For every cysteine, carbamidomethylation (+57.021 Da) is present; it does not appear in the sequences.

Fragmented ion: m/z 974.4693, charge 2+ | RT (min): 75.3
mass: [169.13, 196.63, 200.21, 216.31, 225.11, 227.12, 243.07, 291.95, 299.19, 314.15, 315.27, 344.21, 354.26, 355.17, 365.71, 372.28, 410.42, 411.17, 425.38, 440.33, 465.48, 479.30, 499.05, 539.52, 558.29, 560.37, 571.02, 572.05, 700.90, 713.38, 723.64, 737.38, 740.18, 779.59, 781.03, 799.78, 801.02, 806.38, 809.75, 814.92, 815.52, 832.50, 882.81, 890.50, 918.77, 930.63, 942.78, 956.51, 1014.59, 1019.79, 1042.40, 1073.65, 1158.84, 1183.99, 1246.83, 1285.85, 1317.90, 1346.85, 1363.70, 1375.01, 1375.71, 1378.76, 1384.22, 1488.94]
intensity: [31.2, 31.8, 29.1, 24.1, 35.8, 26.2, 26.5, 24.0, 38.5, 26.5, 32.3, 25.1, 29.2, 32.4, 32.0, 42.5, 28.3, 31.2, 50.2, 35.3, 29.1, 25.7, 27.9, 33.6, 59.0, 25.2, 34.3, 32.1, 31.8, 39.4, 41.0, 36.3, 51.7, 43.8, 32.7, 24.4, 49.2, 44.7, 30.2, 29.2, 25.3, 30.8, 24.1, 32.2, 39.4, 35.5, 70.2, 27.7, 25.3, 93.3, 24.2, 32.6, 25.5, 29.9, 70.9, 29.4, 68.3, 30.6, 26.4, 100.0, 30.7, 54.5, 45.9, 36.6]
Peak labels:
918.77,y8
1019.79,y9 +T
1246.83,y11 +QV
1317.90,y12 +A
1375.01,y13 +G
243.07,b2 +EL
372.28,b3 +E
354.26,b3-H2O
425.38,b4-H2O
344.21,a3
Proposed sequence: ELEAMGAQVTIEEDGTVR, probability 90%
Modified residues: none
Chemical formula: C80H134N22O32S
Explained intensity: 23%
Cleavages seen: 7 of 17
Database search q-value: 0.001
Taxon: Deinococcus radiodurans
Measured neutral mass: 1946.924 Da
Order not fixed by the main ion series: E1-L2, A4-M5, Q8-V9, I11-R18

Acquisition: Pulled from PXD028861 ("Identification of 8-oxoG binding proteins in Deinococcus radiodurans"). The sample originates from Deinococcus radiodurans R1 = ATCC 13939 = DSM 20539. Digested with trypsin. The technique used to fragment the peptides was HCD. Fragment masses are of low resolution, good to about 0.5 m/z.